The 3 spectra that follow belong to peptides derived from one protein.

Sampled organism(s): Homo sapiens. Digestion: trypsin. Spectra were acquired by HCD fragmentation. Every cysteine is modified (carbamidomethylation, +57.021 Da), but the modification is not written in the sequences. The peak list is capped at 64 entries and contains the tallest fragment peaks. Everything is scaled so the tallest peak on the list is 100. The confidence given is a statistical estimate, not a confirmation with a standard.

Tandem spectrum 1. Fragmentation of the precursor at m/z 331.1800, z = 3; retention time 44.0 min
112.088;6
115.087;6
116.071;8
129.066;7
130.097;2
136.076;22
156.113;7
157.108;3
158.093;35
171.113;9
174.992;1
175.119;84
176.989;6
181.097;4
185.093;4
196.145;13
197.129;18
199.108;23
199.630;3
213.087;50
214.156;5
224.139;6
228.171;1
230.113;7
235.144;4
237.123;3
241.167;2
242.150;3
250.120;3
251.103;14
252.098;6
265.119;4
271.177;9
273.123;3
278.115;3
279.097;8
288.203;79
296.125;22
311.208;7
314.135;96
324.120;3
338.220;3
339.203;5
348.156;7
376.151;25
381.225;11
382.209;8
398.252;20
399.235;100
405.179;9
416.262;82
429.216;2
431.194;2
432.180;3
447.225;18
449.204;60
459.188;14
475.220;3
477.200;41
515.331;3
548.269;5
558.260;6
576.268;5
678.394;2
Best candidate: TPDYVQIR
Estimated confidence: confident, 99%
Peak assignments: 175.119 y1, 288.203 y2, 416.262 y3, 515.331 y4, 678.394 y5, 199.108 b2, 314.135 b3, 477.200 b4, 576.268 b5, 157.108 y1-H2O, 158.093 y1-NH3, 271.177 y2-NH3, 398.252 y3-H2O, 399.235 y3-NH3, 181.097 b2-H2O, 296.125 b3-H2O, 459.188 b4-H2O, 558.260 b5-H2O, 171.113 a2, 449.204 a4, 548.269 a5, 185.093 PD-CO internal, 213.087 PD internal, 214.156 QI-CO internal, 242.150 QI internal, 251.103 DY-CO internal, 279.097 DY internal, 376.151 PDY internal, 475.220 PDYV internal, 112.088 imm. R-NH3, 136.076 imm. Y

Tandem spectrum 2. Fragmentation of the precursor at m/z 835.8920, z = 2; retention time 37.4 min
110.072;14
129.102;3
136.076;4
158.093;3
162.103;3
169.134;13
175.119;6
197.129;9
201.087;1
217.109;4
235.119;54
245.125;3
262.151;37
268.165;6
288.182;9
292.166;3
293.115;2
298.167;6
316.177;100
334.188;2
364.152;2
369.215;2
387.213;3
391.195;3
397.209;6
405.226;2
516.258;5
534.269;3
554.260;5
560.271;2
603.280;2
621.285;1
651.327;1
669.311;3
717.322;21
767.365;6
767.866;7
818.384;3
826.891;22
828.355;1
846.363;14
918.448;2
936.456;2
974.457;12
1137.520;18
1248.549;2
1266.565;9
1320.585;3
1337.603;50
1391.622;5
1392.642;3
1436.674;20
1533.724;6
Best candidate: HPVAEYKEYYESR
Estimated confidence: confident, 99%
Peak assignments: 175.119 y1, 262.151 y2, 391.195 y3, 554.260 y4, 717.322 y5, 846.363 y6, 974.457 y7, 1137.520 y8, 1266.565 y9, 1337.603 y10, 669.311 y10 2+, 1436.674 y11, 1533.724 y12, 767.365 y12 2+, 235.119 b2, 334.188 b3, 405.226 b4, 534.269 b5, 158.093 y1-NH3, 245.125 y2-NH3, 828.355 y6-H2O, 1248.549 y9-H2O, 1320.585 y10-NH3, 217.109 b2-H2O, 316.177 b3-H2O, 387.213 b4-H2O, 516.258 b5-H2O, 936.456 b8-H2O, 1391.622 b11-H2O, 826.891 prec-H2O 2+, 169.134 PV-CO internal, 197.129 PV internal, 201.087 AE internal, 268.165 PVA internal, 292.166 YK internal, 293.115 EY internal, 364.152 AEY internal, 397.209 PVAE internal, 560.271 PVAEY internal, 110.072 imm. H, 136.076 imm. Y, 767.866 y12 2+ M+1

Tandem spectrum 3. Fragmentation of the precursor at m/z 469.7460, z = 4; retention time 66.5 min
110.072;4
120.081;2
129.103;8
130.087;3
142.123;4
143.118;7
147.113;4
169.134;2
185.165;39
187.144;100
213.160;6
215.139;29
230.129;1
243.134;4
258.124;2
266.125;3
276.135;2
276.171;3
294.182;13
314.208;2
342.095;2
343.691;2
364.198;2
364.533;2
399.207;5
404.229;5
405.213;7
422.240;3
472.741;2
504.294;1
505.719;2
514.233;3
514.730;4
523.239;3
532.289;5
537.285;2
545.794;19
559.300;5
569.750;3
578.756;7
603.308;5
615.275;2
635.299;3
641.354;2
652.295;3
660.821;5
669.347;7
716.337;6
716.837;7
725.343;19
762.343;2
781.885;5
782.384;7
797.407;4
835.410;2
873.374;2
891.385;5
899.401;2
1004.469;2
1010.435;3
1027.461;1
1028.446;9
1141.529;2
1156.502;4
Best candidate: TLVIEDDVRFEHQFK
Estimated confidence: confident, 99%
Peak assignments: 147.113 y1, 294.182 y2, 422.240 y3, 559.300 y4, 835.410 y6, 545.794 y8 2+, 364.198 y8 3+, 603.308 y9 2+, 660.821 y10 2+, 725.343 y11 2+, 781.885 y12 2+, 215.139 b2, 314.208 b3, 129.103 y1-H2O, 130.087 y1-NH3, 276.171 y2-H2O, 404.229 y3-H2O, 405.213 y3-NH3, 537.285 y8-NH3 2+, 716.337 y11-H2O 2+, 187.144 a2, 185.165 LV-CO internal, 213.160 LV internal, 243.134 IE internal, 266.125 HQ internal, 276.135 QF internal, 532.289 VRFE internal, 110.072 imm. H, 120.081 imm. F, 364.533 y8 3+ M+1, 716.837 y11-H2O 2+ M+1, 782.384 y12 2+ M+1

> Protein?
Procollagen galactosyltransferase 2 (COLGALT2, Q8IYK4).

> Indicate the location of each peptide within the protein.
TPDYVQIR (215-222), TLVIEDDVRFEHQFK (432-446), HPVAEYKEYYESR (533-545).

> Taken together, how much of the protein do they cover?
Of the 626 residues in the protein, the peptides cover 36, or 6%.